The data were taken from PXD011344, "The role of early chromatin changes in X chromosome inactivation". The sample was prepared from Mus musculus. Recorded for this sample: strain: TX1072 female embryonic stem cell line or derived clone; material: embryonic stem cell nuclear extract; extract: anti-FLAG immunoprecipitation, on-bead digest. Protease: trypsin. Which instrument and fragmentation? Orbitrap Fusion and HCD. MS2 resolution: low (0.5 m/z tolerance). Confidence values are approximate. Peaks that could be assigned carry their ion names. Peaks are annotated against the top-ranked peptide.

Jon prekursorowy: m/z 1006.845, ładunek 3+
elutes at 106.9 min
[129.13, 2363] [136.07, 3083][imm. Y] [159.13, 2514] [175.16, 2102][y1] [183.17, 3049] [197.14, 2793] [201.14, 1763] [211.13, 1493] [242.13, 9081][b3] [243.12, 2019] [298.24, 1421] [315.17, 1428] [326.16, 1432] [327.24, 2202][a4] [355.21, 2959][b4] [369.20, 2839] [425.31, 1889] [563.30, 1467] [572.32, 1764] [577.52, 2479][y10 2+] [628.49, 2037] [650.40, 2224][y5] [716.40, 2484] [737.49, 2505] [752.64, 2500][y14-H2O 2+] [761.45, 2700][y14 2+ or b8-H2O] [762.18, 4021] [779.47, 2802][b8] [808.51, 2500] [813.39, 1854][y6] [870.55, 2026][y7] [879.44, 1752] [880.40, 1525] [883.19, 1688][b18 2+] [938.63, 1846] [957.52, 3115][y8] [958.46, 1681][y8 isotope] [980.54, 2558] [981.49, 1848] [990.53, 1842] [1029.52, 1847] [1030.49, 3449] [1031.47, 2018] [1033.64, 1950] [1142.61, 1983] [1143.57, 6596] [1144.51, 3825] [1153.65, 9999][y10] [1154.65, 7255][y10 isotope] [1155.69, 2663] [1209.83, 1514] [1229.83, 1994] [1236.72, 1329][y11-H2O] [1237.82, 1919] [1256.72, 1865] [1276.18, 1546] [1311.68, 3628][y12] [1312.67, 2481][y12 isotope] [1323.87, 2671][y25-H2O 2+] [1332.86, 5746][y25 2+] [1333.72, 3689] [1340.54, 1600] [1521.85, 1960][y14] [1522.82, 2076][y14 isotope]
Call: AAVIPPMVSCTPCNIPIGTPVSGYALYQR (highly likely, 90%)
PTMs: none
Molecular formula: C135H216N34O38S3
Theoretical neutral mass: 3017.5177 Da
Explained intensity: 47%
Protein match: Nuclear receptor corepressor 1 (Ncor1, Q60974)
Organism: Mus musculus
Order not shown by the fragments: A1-V3, P5-V8, S9-I15, P16-I17, P20-V21, A25-Q28